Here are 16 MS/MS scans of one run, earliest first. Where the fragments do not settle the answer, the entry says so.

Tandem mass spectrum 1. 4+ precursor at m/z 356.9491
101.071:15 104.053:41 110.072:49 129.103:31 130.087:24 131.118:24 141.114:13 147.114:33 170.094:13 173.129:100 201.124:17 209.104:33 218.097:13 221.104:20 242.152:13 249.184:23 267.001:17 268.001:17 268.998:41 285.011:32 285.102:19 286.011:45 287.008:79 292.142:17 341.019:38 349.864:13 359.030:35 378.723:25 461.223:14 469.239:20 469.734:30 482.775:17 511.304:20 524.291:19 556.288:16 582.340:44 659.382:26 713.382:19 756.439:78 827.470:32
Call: LSIM(+15.99)HAPSARPTK
P(correct): 0.99
Other possibilities: none
PTMs: oxidation on M4
Cleavages seen: 7 of 12
Peak identities: 147.114 [y1+ +K] | 659.382 [y6+] | 756.439 [y7+ +P] | 378.723 [y7++] | 827.470 [y8+ +A] | 482.775 [y9++ +H] | 556.288 [y10++ +M(+15.99)] | 201.124 [b2+ +LS] | 129.103 [y1-H2O+] | 130.087 [y1-NH3+] | 242.152 [y4-H2O++] | 524.291 [y10-CH4SO++] | 173.129 [a2+] | 209.104 [internal HA] | 285.102 [internal M(+15.99)H] | 104.053 [immonium M] | 110.072 [immonium H]

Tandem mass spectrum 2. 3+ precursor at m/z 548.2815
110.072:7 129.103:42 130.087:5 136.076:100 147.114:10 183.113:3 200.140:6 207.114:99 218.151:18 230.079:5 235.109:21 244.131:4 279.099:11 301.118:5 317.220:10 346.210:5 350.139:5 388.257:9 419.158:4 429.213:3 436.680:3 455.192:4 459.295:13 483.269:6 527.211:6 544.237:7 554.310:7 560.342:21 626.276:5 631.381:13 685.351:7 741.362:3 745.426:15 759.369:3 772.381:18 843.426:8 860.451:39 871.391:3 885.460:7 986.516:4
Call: AKNGAGSATLSMAHAGAK
P(correct): 0.90
Other possibilities: none
PTMs: none
Cleavages seen: 10 of 17
Peak identities: 147.114 [y1+ +K] | 218.151 [y2+ +A] | 346.210 [y4+ +AG] | 483.269 [y5+ +H] | 554.310 [y6+ +A] | 685.351 [y7+ +M] | 772.381 [y8+ +S] | 885.460 [y9+ +L] | 986.516 [y10+ +T] | 200.140 [b2+ +AK] | 129.103 [y1-H2O+] | 130.087 [y1-NH3+] | 183.113 [b2-NH3+] | 741.362 [b9-NH3+] | 110.072 [immonium H]

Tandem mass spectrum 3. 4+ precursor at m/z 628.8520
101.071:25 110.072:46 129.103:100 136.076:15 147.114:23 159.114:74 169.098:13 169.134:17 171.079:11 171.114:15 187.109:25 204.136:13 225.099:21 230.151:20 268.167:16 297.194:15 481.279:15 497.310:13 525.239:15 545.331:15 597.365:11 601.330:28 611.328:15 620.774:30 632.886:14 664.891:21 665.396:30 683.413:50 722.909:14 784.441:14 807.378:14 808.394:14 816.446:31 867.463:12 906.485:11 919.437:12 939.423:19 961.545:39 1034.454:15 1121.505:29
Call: SVTKPVAPTSTDAPAKPKETLM(+15.99)VK
P(correct): 0.90
Other possibilities: none
PTMs: oxidation on M22
Cleavages seen: 7 of 23
Peak identities: 147.114 [y1+ +K] | 961.545 [y8+] | 481.279 [y8++] | 545.331 [y9++ +K] | 664.891 [y12++ +APA] | 816.446 [y15++ +STD] | 187.109 [b2+ +SV] | 683.413 [b7+] | 129.103 [y1-H2O+] | 632.886 [y12-CH4SO++] | 784.441 [y15-CH4SO++] | 906.485 [y17-H2O++] | 169.098 [b2-H2O+] | 665.396 [b7-H2O+] | 159.114 [a2+] | 268.167 [internal PVA] | 297.194 [internal PAK]

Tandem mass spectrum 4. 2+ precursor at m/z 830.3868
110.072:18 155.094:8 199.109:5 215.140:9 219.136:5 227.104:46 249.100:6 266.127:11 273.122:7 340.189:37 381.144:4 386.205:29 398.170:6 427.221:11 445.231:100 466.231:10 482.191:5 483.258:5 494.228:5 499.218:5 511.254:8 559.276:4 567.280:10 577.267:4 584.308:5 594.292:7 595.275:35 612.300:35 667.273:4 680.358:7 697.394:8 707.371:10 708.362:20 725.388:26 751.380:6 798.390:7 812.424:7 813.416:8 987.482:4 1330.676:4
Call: HQETLAAIESM(+15.99)DNGK
P(correct): 0.60
Other possibilities: none
Peak identities: 667.273 [y6+] | 266.127 [b2+ +HQ] | 751.380 [b7+] | 249.100 [b2-NH3+] | 798.390 [precursor-CH4SO++] | 110.072 [immonium H]

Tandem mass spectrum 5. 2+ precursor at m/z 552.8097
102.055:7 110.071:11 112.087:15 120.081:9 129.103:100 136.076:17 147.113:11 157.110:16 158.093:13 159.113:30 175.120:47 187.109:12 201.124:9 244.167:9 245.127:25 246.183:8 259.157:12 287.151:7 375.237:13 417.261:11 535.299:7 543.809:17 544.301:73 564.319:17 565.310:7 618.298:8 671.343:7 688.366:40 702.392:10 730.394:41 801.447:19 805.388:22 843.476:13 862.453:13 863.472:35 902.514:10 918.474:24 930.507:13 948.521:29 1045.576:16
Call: RFIPSELSR
P(correct): 0.90
Other possibilities: none
PTMs: none
Cleavages seen: 6 of 8
Peak identities: 175.120 [y1+ +R] | 375.237 [y3+ +LS] | 688.366 [y6+ +PSE] | 801.447 [y7+ +I] | 948.521 [y8+ +F] | 417.261 [b3+ +RFI] | 730.394 [b6+ +PSE] | 843.476 [b7+ +L] | 930.507 [b8+ +S] | 157.110 [y1-H2O+] | 158.093 [y1-NH3+] | 245.127 [y2-NH3+] | 671.343 [y6-NH3+] | 287.151 [b2-NH3+] | 702.392 [a6+] | 902.514 [a8+] | 543.809 [precursor-H2O++] | 544.301 [precursor-NH3++] | 201.124 [internal LS] | 102.055 [immonium E] | 112.087 [immonium R-NH3] | 120.081 [immonium F]

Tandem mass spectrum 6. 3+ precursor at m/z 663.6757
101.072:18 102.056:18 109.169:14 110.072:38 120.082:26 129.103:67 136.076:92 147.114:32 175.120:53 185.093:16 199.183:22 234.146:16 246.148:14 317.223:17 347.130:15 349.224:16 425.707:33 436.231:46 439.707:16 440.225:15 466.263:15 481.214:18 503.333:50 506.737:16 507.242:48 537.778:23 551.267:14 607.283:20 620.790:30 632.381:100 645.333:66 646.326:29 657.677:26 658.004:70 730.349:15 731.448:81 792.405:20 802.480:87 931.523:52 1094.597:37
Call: QTDHKEGVYEAVESLKR
P(correct): 0.90
Other possibilities: none
PTMs: none
Cleavages seen: 7 of 16
Peak identities: 175.120 [y1+ +R] | 503.333 [y4+ +SLK] | 632.381 [y5+ +E] | 731.448 [y6+ +V] | 802.480 [y7+ +A] | 931.523 [y8+ +E] | 466.263 [y8++] | 1094.597 [y9+ +Y] | 439.707 [b8-NH3++] | 620.790 [b11-H2O++] | 101.072 [a1+] | 657.677 [precursor-H2O+++] | 658.004 [precursor-NH3+++] | 102.056 [immonium E] | 110.072 [immonium H] | 136.076 [immonium Y]

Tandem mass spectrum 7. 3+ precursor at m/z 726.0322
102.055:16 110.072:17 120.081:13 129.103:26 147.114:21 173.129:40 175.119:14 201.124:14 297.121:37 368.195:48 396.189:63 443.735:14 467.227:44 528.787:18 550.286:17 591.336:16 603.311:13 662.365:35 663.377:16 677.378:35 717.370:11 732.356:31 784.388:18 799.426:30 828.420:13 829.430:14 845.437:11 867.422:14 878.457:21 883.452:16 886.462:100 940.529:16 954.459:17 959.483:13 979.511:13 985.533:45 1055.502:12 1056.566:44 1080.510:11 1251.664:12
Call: VPVGNSTEVENATSQLTGTSGK
P(correct): 0.90
Other possibilities: none
PTMs: none
Cleavages seen: 6 of 21
Peak identities: 147.114 [y1+ +K] | 550.286 [y6+] | 878.457 [y9+ +SQL] | 979.511 [y10+ +T] | 784.388 [b8+] | 883.452 [b9+ +V] | 129.103 [y1-H2O+] | 102.055 [immonium E]
Probable co-eluting peptide: KPM(+15.99)IIASSQGGMNIEEVAER, charge 3, m/z 726.03; its peaks: 175.119 [y1+] | 603.311 [y5+] | 732.356 [y6+] | 845.437 [y7+] | 959.483 [y8+]

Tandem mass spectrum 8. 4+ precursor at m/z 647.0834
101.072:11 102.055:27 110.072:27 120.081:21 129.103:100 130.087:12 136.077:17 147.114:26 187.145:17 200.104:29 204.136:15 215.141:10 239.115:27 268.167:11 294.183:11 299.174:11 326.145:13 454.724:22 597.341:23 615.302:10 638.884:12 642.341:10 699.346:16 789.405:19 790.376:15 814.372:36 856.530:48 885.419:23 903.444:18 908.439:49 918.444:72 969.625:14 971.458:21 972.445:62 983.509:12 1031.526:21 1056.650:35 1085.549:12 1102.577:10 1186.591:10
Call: KEITTSEEIAQVATISANGDSHVGK
P(correct): 0.90
Other possibilities: none
PTMs: none
Cleavages seen: 8 of 24
Peak identities: 147.114 [y1+ +K] | 204.136 [y2+ +G] | 699.346 [y7+] | 971.458 [y10+ +SAN] | 789.405 [b7+] | 918.444 [b8+ +E] | 1031.526 [b9+ +I] | 1102.577 [b10+ +A] | 129.103 [y1-H2O+] | 130.087 [y1-NH3+] | 1085.549 [b10-NH3+] | 299.174 [internal AQV] | 101.072 [immonium Q] | 102.055 [immonium E] | 110.072 [immonium H]

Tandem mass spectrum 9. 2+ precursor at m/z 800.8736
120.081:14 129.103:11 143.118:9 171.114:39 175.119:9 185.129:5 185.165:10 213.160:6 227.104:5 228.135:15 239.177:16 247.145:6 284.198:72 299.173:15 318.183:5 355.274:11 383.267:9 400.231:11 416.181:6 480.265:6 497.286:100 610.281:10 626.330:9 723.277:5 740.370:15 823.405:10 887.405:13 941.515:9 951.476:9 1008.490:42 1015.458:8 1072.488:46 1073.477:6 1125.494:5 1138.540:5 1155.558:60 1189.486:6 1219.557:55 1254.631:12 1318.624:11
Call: LNALNAEM(+15.99)SESMFK
P(correct): 0.35
Other possibilities: LNALNAEMSESM(+15.99)FK, probability 0.25
The site of the modification is ambiguous.
Peak identities, assuming the first: 1189.486 [y10+] | 228.135 [b2+ +LN] | 299.173 [b3+ +A] | 129.103 [y1-H2O+] | 1125.494 [y10-CH4SO+] | 120.081 [immonium F]

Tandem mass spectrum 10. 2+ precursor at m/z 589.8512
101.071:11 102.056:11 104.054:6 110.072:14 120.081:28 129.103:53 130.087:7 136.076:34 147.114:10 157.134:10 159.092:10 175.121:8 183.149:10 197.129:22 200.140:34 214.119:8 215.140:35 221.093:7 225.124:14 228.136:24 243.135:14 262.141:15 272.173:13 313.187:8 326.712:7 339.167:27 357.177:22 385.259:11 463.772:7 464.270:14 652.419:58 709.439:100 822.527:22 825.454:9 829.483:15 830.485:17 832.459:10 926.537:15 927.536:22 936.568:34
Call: EINLGPGILPR
P(correct): 0.99
Other possibilities: none
PTMs: none
Cleavages seen: 7 of 10
Peak identities: 175.121 [y1+ +R] | 272.173 [y2+ +P] | 385.259 [y3+ +L] | 652.419 [y6+ +PGI] | 326.712 [y6++] | 709.439 [y7+ +G] | 822.527 [y8+ +L] | 936.568 [y9+ +N] | 243.135 [b2+ +EI] | 357.177 [b3+ +N] | 225.124 [b2-H2O+] | 339.167 [b3-H2O+] | 102.056 [a1+] | 215.140 [a2+] | 200.140 [internal IN-CO] | 228.136 [internal IN]

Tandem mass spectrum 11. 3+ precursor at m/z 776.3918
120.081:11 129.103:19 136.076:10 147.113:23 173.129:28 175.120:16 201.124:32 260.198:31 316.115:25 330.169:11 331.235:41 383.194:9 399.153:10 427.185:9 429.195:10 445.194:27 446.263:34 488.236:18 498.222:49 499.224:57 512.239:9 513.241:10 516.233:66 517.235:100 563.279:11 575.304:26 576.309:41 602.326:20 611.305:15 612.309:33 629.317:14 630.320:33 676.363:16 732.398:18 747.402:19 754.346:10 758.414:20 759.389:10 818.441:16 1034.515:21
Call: ATNGGSHGVINVSVSEAAIEASTR
P(correct): 0.90
Other possibilities: none
PTMs: none
Cleavages seen: 6 of 23
Peak identities: 175.120 [y1+ +R] | 563.279 [y5+] | 676.363 [y6+ +I] | 747.402 [y7+ +A] | 818.441 [y8+ +A] | 1034.515 [y10+ +SE] | 330.169 [y6-NH3++]

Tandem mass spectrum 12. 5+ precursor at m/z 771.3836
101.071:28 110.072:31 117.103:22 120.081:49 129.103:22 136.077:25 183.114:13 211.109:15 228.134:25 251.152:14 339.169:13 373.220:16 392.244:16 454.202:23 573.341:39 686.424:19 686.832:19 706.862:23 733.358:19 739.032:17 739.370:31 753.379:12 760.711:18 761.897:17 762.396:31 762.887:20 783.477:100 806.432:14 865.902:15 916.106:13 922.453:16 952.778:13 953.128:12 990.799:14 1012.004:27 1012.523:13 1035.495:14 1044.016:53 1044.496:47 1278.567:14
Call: (-17.03)-QVQDFEENDHPNRVLEHLHSTAFQNTPLSLPTR
P(correct): 0.90
Other possibilities: none
PTMs: cyclisation to pyroglutamate on the N-terminus
Cleavages seen: 8 of 32
Peak identities: 373.220 [y3+ +PTR] | 573.341 [y5+ +SL] | 686.424 [y6+ +L] | 783.477 [y7+ +P] | 392.244 [y7++] | 806.432 [y21+++] | 211.109 [b2+ +(-17.03)-QV] | 339.169 [b3+ +Q] | 454.202 [b4+ +D] | 183.114 [a2+] | 101.071 [immonium Q] | 110.072 [immonium H] | 120.081 [immonium F]

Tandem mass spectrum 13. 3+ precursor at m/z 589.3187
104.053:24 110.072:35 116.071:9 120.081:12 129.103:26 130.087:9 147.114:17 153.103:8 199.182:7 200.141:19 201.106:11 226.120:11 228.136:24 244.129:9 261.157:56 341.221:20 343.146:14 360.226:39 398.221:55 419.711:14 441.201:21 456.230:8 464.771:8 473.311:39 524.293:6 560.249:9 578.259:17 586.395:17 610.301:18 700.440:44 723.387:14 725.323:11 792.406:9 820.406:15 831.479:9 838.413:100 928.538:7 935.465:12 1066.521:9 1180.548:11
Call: LFHPDLDPMNIIVNK
P(correct): 0.99
Other possibilities: none
PTMs: none
Cleavages seen: 10 of 14
Peak identities: 147.114 [y1+ +K] | 360.226 [y3+ +VN] | 473.311 [y4+ +I] | 586.395 [y5+ +I] | 700.440 [y6+ +N] | 831.479 [y7+ +M] | 928.538 [y8+ +P] | 464.771 [y8++] | 398.221 [b3+ +LFH] | 610.301 [b5+ +PD] | 723.387 [b6+ +L] | 838.413 [b7+ +D] | 419.711 [b7++] | 935.465 [b8+ +P] | 1180.548 [b10+ +MN] | 129.103 [y1-H2O+] | 130.087 [y1-NH3+] | 244.129 [y2-NH3+] | 820.406 [b7-H2O+] | 200.141 [internal NI-CO] | 228.136 [internal NI] | 341.221 [internal NII] | 343.146 [internal PMN] | 441.201 [internal PDLD] | 456.230 [internal PMNI] | 104.053 [immonium M] | 110.072 [immonium H] | 120.081 [immonium F]

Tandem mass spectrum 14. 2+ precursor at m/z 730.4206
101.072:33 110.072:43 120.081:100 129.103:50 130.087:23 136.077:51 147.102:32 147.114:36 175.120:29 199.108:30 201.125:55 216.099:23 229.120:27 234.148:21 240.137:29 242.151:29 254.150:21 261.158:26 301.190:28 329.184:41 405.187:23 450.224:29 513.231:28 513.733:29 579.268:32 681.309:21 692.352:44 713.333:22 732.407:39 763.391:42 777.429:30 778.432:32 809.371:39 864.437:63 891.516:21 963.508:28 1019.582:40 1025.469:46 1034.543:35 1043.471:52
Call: LSGALGAIGGAFLANK
P(correct): 0.90
Other possibilities: none
PTMs: none
Cleavages seen: 5 of 15
Peak identities: 147.114 [y1+ +K] | 261.158 [y2+ +N] | 777.429 [y8+] | 201.125 [b2+ +LS] | 329.184 [b4+ +GA] | 129.103 [y1-H2O+] | 130.087 [y1-NH3+] | 240.137 [b3-H2O+] | 301.190 [a4+] | 216.099 [internal SGA] | 242.151 [internal GAL] | 120.081 [immonium F]
Probable co-eluting peptide: DLHPM(+15.99)AQFSIAVTALESESK, charge 3, m/z 730.70; its peaks: 229.120 [b2+] | 234.148 [y2+] | 450.224 [y4+] | 579.268 [y5+] | 681.309 [b6+] | 692.352 [y6+] | 763.391 [y7+] | 809.371 [b7+] | 864.437 [y8+] | 963.508 [y9+] | 1034.543 [y10+] | 1043.471 [b9+]

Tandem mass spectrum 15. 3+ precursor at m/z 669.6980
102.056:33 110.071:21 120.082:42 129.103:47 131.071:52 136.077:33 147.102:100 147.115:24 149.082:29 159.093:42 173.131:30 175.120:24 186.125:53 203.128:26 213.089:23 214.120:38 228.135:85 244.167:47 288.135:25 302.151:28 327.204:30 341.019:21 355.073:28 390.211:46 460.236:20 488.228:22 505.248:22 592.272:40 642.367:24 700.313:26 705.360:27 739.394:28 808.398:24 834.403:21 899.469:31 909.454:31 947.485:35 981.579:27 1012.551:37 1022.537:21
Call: LNVPGFWPDPATLNQIPK
P(correct): 0.90
Other possibilities: none
PTMs: none
Cleavages seen: 5 of 17
Peak identities: 147.115 [y1+ +K] | 244.167 [y2+ +P] | 981.579 [y9+] | 228.135 [b2+ +LN] | 327.204 [b3+ +V] | 129.103 [y1-H2O+] | 302.151 [internal PGF] | 700.313 [internal PGFWPD] | 120.082 [immonium F] | 159.093 [immonium W]

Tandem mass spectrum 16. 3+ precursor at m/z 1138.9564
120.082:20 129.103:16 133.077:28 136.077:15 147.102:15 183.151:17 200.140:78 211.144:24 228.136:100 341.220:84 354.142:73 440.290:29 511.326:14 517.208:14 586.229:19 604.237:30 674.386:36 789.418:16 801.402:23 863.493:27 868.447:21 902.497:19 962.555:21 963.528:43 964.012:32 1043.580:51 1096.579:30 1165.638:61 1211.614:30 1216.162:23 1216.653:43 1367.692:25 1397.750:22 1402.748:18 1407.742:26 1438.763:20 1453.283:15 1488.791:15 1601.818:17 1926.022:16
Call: NIIVATGSEVTPFPGIEIDEEKIVSSTGALSLK
P(correct): 0.90
Other possibilities: none
PTMs: none
Cleavages seen: 9 of 32
Peak identities: 863.493 [y9+] | 962.555 [y10+ +V] | 1043.580 [y20++] | 1165.638 [y22++ +PF] | 1216.162 [y23++ +T] | 228.136 [b2+ +NI] | 341.220 [b3+ +I] | 440.290 [b4+ +V] | 511.326 [b5+ +A] | 129.103 [y1-H2O+] | 868.447 [b9-NH3+] | 200.140 [a2+] | 120.082 [immonium F] | 1216.653 [y23++ 13C]

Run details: Sample species: Saccharomyces cerevisiae. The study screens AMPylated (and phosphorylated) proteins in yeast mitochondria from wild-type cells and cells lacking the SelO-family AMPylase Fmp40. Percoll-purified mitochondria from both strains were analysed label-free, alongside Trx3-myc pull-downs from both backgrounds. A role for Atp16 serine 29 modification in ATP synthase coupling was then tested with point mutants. The sample: material: mitochondria; genotype: fmp40 deletion; method: Orbitrap Exploris 480, DDA positive mode. The enzyme used for digestion was trypsin. Peptide fragmentation: HCD.